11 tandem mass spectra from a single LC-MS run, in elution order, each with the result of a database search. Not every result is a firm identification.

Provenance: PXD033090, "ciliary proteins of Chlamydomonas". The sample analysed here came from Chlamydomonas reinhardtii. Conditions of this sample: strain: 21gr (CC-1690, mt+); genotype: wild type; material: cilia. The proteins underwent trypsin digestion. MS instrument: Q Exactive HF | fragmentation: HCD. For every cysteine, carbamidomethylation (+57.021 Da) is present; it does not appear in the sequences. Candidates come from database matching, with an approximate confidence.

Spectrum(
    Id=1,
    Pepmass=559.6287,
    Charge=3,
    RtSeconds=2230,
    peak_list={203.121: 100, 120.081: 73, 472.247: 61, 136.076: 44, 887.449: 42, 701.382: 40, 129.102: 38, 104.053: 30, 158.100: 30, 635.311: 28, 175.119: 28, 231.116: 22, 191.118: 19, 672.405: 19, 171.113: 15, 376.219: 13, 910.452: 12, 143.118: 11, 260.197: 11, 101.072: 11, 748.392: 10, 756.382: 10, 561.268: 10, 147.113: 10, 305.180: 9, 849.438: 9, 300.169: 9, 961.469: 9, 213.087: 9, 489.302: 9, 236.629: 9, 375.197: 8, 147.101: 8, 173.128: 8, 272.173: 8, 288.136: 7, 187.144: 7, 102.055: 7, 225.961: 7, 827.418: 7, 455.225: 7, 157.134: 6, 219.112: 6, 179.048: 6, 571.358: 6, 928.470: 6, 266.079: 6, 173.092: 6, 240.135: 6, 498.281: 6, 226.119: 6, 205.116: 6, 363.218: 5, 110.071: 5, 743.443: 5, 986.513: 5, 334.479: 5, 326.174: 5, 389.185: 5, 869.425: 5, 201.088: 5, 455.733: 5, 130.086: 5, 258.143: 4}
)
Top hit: KVEQAEAATLYPAER via the M+1 peak - 0.99
Backbone bonds with an ion: 7 of 14; Species: Chlamydomonas reinhardtii; Order not shown by the fragments: K1-A7, A13-E14
Fragment assignments: y4+ 472.25 | imm. Y 136.08 | y5+ 635.31 | y1+ 175.12 | b9-H2O+ 910.45 | imm. Q 101.07 | y6+ 748.39 | b7+ 756.38 | y7+ 849.44 | y4++ 236.63 | y3+ 375.20 | imm. E 102.06 | b8+ 827.42 | y4-NH3+ 455.23 | b9+ 928.47 | b9-H2O++ 455.73

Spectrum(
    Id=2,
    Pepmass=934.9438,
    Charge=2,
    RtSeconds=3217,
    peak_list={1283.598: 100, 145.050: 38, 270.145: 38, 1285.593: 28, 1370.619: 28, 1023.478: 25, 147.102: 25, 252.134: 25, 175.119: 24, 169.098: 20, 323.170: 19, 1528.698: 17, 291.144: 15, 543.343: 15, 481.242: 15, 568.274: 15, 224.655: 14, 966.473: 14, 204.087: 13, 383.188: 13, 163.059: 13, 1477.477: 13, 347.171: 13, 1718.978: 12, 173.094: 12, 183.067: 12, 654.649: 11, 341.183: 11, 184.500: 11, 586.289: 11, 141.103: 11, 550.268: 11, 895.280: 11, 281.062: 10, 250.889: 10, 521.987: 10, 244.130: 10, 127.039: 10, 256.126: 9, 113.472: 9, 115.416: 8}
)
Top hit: PATAGTSPYGGSAEAYAAAR - 0.90
Mass error: +1.6 ppm; Backbone bonds with an ion: 8 of 19; Species: Chlamydomonas reinhardtii; Order not shown by the fragments: P1-A2, G5-T6, P8-Y9, G11-A19
Fragment assignments: y13+ 1283.60 | b3+ 270.15 | y14+ 1370.62 | y11+ 1023.48 | b3-H2O+ 252.13 | y1+ 175.12 | b2+ 169.10 | b4-H2O+ 323.17 | y16+ 1528.70 | b6-H2O+ 481.24 | b7-H2O+ 568.27 | y10+ 966.47 | int. AT 173.09 | b4+ 341.18 | b7+ 586.29 | a2+ 141.10 | int. ATA 244.13

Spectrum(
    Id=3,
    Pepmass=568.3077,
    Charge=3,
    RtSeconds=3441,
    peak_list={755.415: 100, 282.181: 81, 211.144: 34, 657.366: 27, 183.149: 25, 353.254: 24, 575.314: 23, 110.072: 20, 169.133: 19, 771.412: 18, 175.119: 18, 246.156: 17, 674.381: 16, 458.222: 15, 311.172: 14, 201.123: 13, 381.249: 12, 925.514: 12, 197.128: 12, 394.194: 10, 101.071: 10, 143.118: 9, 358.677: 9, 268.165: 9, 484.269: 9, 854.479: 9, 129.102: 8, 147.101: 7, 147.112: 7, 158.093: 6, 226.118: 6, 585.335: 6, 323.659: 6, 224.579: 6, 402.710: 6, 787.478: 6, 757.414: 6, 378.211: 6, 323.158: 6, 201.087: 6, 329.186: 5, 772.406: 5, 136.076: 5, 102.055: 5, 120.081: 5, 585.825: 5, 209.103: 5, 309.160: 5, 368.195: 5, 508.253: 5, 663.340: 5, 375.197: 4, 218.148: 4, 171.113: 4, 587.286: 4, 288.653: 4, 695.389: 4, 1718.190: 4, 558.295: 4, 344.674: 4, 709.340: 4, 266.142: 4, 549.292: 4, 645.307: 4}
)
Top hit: DLHAAHAAQLVTVEAR via the M+1 peak - 0.99
Backbone bonds with an ion: 10 of 15; Species: Chlamydomonas reinhardtii; Order not shown by the fragments: D1-A5, T12-V13
Fragment assignments: y6-NH3+ 657.37 | y5+ 575.31 | imm. H 110.07 | y1+ 175.12 | y2+ 246.16 | y6+ 674.38 | b9++ 458.22 | a2+ 201.12 | b8++ 394.19 | imm. Q 101.07 | b7++ 358.68 | y1-NH3+ 158.09 | b6++ 13C 323.66 | y7+ 787.48 | b6++ 323.16 | y6-NH3++ 329.19 | imm. E 102.06 | b5+ 508.25 | y3+ 375.20 | y5-NH3+ 558.30 | b6+ 645.31

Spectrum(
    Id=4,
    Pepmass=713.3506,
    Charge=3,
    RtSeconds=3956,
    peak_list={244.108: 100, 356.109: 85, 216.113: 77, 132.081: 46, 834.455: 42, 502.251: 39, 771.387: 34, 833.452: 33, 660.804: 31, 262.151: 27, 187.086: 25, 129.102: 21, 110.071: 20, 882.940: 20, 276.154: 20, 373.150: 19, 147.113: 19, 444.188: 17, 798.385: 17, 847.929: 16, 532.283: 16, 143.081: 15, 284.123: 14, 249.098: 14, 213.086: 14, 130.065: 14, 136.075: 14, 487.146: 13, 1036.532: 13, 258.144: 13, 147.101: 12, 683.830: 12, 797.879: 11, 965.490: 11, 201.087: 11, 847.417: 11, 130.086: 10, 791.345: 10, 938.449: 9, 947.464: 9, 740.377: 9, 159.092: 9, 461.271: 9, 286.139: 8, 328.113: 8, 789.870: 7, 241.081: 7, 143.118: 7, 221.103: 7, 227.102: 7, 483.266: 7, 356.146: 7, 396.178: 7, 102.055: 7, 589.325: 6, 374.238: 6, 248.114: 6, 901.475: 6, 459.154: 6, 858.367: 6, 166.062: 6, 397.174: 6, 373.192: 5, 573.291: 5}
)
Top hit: GWEAVDLTNDHKPTAPEEK via the M+1 peak - 0.99
Backbone bonds with an ion: 11 of 18; Species: Chlamydomonas reinhardtii; Order not shown by the fragments: G1-W2, L7-D10, H11-K12, P13-T14, P16-E17
Fragment assignments: b2+ 244.11 | a2+ 216.11 | y4+ 502.25 | y7+ 771.39 | y1-H2O+ 129.10 | imm. H 110.07 | y16++ 882.94 | y2+ 276.15 | b3+ 373.15 | y1+ 147.11 | b4+ 444.19 | y14++ 13C 798.39 | y9+ 1036.53 | y2-H2O+ 258.14 | b12++ 683.83 | y14++ 797.88 | int. EA 201.09 | y15++ 847.42 | y1-NH3+ 130.09 | y17-H2O++ 938.45 | y17++ 947.46 | y13++ 740.38 | imm. W 159.09 | int. AVD 286.14 | int. PE 227.10 | int. PEE 356.15 | imm. E 102.06 | y5+ 573.29

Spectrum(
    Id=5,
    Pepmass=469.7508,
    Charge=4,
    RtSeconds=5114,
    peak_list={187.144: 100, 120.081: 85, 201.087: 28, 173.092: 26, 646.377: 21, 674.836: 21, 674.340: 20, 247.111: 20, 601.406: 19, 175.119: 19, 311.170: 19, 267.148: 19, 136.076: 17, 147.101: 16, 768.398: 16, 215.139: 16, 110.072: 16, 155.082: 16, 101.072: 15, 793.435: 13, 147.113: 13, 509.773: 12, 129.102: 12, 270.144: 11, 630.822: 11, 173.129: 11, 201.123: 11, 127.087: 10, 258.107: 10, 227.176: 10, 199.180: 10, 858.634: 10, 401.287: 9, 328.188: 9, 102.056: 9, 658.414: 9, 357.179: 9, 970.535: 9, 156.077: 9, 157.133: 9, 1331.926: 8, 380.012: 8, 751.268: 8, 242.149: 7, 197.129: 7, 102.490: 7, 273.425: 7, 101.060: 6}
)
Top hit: TLAELSGGQHLDHDLIR via the M+1 peak - 0.90
Backbone bonds with an ion: 7 of 16; Order not shown by the fragments: T1-L2, A3-L5, G7-Q9, H10-L11, D12-D14
Fragment assignments: a2+ 187.14 | y12++ 13C 674.84 | y12++ 674.34 | y1+ 175.12 | y6+ 768.40 | b2+ 215.14 | imm. H 110.07 | imm. Q 101.07 | y8++ 509.77 | y11++ 630.82 | y3+ 401.29 | imm. E 102.06 | b2-H2O+ 197.13

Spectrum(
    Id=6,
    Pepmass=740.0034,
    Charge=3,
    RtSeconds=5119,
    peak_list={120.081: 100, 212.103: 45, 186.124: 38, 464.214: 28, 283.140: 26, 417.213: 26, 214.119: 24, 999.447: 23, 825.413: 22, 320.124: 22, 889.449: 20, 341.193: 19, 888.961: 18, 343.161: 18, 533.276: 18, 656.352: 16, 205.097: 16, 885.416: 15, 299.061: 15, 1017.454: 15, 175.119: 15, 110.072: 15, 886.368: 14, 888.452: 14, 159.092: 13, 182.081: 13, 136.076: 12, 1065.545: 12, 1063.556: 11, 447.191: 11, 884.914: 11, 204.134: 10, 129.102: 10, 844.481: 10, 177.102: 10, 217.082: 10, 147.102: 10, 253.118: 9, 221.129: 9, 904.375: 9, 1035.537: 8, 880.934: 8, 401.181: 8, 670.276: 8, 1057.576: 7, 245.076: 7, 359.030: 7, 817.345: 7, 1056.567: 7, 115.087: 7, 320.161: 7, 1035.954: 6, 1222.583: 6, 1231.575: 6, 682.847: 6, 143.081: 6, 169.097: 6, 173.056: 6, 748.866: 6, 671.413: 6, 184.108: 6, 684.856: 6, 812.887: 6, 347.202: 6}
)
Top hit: FGDEGSEMLADIRPNEDHGK via the M+1 peak - 0.90
Backbone bonds with an ion: 9 of 19; Order not shown by the fragments: F1-G2, G5-S6, E7-M8, L9-D11, I12-D17
Fragment assignments: imm. F 120.08 | y2-H2O+ 186.12 | b3+ 320.12 | y3+ 341.19 | y9++ 533.28 | b2+ 205.10 | y16++ 13C 885.42 | imm. H 110.07 | y9+ 1065.55 | y16++ 884.91 | y2+ 204.13 | y1-H2O+ 129.10 | a2+ 177.10 | b19++ 1035.95 | y12++ 682.85 | y14++ 812.89

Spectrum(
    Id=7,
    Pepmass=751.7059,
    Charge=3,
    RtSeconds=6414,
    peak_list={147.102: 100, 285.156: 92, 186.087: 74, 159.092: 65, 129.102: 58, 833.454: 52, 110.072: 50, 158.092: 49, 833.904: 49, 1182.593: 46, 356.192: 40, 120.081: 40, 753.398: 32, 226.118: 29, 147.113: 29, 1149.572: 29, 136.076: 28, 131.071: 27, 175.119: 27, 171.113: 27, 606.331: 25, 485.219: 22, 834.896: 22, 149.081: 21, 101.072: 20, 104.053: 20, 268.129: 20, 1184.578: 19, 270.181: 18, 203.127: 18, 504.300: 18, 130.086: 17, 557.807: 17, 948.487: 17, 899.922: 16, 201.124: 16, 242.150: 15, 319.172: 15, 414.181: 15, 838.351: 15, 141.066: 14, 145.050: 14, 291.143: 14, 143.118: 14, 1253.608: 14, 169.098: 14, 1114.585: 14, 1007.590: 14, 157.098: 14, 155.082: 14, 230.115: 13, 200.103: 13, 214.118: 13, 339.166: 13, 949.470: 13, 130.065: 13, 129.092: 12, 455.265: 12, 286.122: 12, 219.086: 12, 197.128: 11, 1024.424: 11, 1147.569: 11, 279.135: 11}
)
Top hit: NAVAVMPGMQAPHDPQAFSGVK via the M+1 peak - 0.90
Backbone bonds with an ion: 9 of 21; Species: Chlamydomonas reinhardtii; Order not shown by the fragments: N1-A2, P7-A11, P12-H13, P15-V21
Fragment assignments: b3+ 285.16 | b2+ 186.09 | y1-H2O+ 129.10 | y8+ 833.45 | imm. H 110.07 | a2+ 158.09 | y16++ 833.90 | y11+ 1182.59 | b4+ 356.19 | imm. F 120.08 | int. PQ 226.12 | y1+ 147.11 | int. AV 171.11 | int. PGMQA 485.22 | imm. Q 101.07 | imm. M 104.05 | b3-NH3+ 268.13 | int. VAV 270.18 | y1-NH3+ 130.09 | y9+ 948.49 | int. AVA 242.15 | int. PGMQ 414.18 | int. AV-CO 143.12 | int. AP 169.10 | int. GV 157.10 | int. PG 155.08 | int. QA 200.10 | b4-NH3+ 339.17 | b5+ 455.27 | int. MPG 286.12

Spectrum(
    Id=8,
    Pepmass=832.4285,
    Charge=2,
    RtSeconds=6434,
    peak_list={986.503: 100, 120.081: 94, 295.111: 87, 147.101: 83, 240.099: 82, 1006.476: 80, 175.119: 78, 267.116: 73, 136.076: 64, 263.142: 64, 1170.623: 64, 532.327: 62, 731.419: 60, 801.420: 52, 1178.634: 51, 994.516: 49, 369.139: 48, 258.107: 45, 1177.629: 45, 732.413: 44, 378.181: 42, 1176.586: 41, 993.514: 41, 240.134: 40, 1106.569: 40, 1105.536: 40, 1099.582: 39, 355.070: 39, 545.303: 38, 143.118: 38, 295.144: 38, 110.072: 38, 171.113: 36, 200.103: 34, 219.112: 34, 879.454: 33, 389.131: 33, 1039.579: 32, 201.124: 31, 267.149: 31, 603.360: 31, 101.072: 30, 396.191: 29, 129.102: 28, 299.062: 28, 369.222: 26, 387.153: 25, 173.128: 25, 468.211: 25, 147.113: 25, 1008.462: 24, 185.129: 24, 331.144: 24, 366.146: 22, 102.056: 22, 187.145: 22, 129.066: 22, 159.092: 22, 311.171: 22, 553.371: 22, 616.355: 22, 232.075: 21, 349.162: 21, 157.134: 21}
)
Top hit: EQEVALNFGSIQATR via the M+1 peak - 0.99
Backbone bonds with an ion: 7 of 14; Species: Chlamydomonas reinhardtii; Order not shown by the fragments: E1-Q2, A5-L6, G9-T14
Fragment assignments: imm. F 120.08 | b2-H2O+ 240.10 | y1+ 175.12 | y11+ 13C 1178.63 | y9+ 13C 994.52 | b3-H2O+ 369.14 | b2+ 258.11 | y11+ 1177.63 | y7+ 732.41 | y9+ 993.51 | y8+ 879.45 | imm. Q 101.07 | b3+ 387.15 | b4-H2O+ 468.21 | a1+ 102.06

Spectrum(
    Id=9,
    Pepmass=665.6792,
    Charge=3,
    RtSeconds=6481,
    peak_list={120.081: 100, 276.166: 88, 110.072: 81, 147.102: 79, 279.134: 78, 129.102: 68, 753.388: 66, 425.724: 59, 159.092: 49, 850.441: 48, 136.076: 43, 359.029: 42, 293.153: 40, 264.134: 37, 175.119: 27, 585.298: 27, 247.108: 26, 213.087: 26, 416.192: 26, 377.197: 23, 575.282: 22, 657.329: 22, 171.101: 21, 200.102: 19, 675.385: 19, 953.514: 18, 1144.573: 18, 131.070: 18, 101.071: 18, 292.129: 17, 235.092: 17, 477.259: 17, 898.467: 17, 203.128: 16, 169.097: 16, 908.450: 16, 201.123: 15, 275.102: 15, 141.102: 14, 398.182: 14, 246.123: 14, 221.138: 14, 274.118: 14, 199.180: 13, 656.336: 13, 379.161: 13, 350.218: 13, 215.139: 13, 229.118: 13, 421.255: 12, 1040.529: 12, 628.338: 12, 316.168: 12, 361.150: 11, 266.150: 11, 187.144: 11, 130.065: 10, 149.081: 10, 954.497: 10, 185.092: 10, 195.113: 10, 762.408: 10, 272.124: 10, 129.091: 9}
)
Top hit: LIGHPSSFSFAPPAPPDTR via the M+1 peak - 0.90
Backbone bonds with an ion: 7 of 18; Species: Chlamydomonas reinhardtii; Order not shown by the fragments: L1-H4, P5-A11, P15-D17
Fragment assignments: imm. F 120.08 | y2+ 276.17 | imm. H 110.07 | y7+ 753.39 | y8++ 425.72 | y8+ 850.44 | y5++ 293.15 | y1+ 175.12 | y5+ 585.30 | y7++ 377.20 | int. PPAPPD 575.28 | b11+ 1144.57 | a2+ 199.18 | y6+ 656.34 | b4+ 421.26 | int. FAP 316.17 | int. APP 266.15 | int. PSS 272.12

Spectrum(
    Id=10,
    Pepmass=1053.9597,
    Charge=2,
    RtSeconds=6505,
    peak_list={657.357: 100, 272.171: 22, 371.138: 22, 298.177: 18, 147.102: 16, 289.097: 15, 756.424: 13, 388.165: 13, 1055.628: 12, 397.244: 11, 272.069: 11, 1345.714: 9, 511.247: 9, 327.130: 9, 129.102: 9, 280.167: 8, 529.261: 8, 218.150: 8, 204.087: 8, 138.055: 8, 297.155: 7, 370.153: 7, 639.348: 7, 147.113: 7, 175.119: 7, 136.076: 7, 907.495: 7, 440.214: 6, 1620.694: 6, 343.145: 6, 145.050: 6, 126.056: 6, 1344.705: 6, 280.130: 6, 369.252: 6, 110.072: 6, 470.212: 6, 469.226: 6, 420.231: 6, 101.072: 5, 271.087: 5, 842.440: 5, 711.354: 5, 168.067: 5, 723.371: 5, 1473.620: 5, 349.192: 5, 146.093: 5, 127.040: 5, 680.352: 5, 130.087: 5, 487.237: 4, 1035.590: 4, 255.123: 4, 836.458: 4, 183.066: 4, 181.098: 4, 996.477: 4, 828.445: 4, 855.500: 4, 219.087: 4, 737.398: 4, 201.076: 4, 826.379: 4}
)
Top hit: QCVVFNCSDGLDYQAMAK via the M+1 peak - 0.55; or QCVVFN(deam)CSDGLDYQAMAK - 0.45
Either deamidation, or the instrument picked a heavier isotope.
Fragment assignments for the first candidate: b3-NH3+ 371.14 | b2+ 289.10 | b3+ 388.17 | b2-NH3+ 272.07 | y1-H2O+ 129.10 | y2+ 218.15 | b3-H2O+ 370.15 | y1+ 147.11 | imm. Y 136.08 | b4-NH3+ 470.21 | b4-H2O+ 469.23 | y4+ 420.23 | a1+ 101.07 | b2-H2O+ 271.09 | y6+ 711.35 | y3+ 349.19 | y1-NH3+ 130.09 | b4+ 487.24 | y9+ 996.48 | y7+ 826.38

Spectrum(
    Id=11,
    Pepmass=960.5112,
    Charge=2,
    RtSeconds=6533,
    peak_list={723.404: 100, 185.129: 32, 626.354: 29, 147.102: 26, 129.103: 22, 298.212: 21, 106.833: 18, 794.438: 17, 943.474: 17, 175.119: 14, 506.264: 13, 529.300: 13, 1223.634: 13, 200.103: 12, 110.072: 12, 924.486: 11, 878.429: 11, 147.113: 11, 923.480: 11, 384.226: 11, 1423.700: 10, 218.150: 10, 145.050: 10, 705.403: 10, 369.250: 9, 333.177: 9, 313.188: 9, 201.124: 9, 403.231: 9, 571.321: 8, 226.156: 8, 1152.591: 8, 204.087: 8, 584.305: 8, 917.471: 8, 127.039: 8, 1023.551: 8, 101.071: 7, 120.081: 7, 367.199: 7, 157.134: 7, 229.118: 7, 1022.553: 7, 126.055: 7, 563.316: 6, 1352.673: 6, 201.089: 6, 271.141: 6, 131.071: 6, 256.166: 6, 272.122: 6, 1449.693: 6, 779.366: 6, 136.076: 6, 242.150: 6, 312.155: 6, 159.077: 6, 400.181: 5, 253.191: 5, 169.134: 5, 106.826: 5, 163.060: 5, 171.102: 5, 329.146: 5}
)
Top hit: LALAQAEAEVEAPPPVDAK via the M+1 peak - 0.98
Backbone bonds with an ion: 12 of 18; Species: Chlamydomonas reinhardtii; Order not shown by the fragments: L1-A2, Q5-E9, P15-V16
Fragment assignments: y7+ 723.40 | b2+ 185.13 | y6+ 626.35 | y1-H2O+ 129.10 | b3+ 298.21 | y8+ 794.44 | int. PPPVD 506.26 | y5+ 529.30 | int. AQ 200.10 | y9+ 13C 924.49 | y1+ 147.11 | y9+ 923.48 | int. ALAQ 384.23 | y2+ 218.15 | b4+ 369.25 | y3+ 333.18 | int. LAQ 313.19 | y2-NH3+ 201.12 | y10+ 13C 1023.55 | imm. Q 101.07 | a2+ 157.13 | int. EV 229.12 | y10+ 1022.55 | int. AE 201.09 | int. AQA 271.14 | int. ALA 256.17 | int. AEA 272.12 | int. PVD 312.16 | int. AQAE 400.18 | int. QAE 329.15